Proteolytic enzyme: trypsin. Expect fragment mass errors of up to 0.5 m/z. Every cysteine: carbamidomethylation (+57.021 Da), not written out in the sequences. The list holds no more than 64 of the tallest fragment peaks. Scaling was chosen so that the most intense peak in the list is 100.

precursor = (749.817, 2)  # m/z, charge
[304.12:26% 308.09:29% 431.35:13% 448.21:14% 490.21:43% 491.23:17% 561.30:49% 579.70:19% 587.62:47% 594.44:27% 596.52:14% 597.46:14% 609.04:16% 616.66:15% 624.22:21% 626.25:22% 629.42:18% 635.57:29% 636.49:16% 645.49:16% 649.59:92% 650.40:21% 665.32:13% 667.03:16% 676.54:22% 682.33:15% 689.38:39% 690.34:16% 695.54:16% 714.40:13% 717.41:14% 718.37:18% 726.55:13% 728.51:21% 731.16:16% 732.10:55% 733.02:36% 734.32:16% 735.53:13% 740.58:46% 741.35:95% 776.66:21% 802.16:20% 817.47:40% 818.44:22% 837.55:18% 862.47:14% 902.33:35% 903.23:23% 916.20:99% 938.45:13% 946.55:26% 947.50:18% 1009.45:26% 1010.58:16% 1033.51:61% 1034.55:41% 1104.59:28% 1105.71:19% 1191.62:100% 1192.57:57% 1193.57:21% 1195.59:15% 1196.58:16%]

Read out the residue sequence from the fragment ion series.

Precursor m/z = 749.817, charge = 2+, neutral mass = 1497.619 Da.

y ions: C-terminus first, starting mass water plus a proton (19.018):
y2 304.12: +285.10 = a gap that could be E + R, or V + W
y3 490.21: +186.09 = W
y4 561.30: +71.09 = A
y5 689.38: +128.08 = K/Q
y6 817.47: +128.09 = K/Q
y7 946.55: +129.08 = E
y8 1033.51: +86.96 = S
y9 1104.59: +71.08 = A
y10 1191.62: +87.03 = S
Going from the last y ion to the whole peptide (MH+): 307.01 = a gap that could be C(+57.02) + F, or C(+57.02) + M(+15.99)

For the b series, read from the N-terminus and start from a proton (1.007):
b2 308.09: +307.08 = a gap that could be C(+57.02) + F, or C(+57.02) + M(+15.99)
b? 682.33: +374.24 = a gap, not read here
b? 938.45: +256.12 = a mass that would fit K/Q + K/Q
b? 1009.45: +71.00 = A
b? 1195.59: +186.14 = W
Last b ion to whole peptide (MH+, less water): 285.03 = a gap that could be E + R, or V + W

Together the steps give {307.08}SASE(K/Q)(K/Q)AW{285.10}, with each open stretch written as its mass.

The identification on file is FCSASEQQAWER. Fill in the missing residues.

FC[+57.0215] weighs 307.099, for the gap of 307.08.
ER weighs 285.144, for the gap of 285.10.
The whole peptide comes to 1497.631 Da, against 1497.619 measured.

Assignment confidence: 99%
Peak identities: 1191.62 -> y10 | 1033.51 -> y8 | 1192.57 -> y10 iso1 | 561.30 -> y4 | 740.58 -> parent-18^2+ | 490.21 -> y3 | 1034.55 -> y8 iso1 | 817.47 -> y6 | 689.38 -> y5 | 308.09 -> b2 | 1104.59 -> y9 | 304.12 -> y2 | 1009.45 -> b9 | 946.55 -> y7 | 676.54 -> y11^2+ | 818.44 -> y6 iso1 | 1105.71 -> y9 iso1 | 947.50 -> y7 iso1 | 491.23 -> y3 iso1 | 1010.58 -> b9 iso1 | 690.34 -> y5 iso1 | 682.33 -> b6 | 1195.59 -> b10 | 596.52 -> y10^2+ | 448.21 -> b4-18 | 938.45 -> b8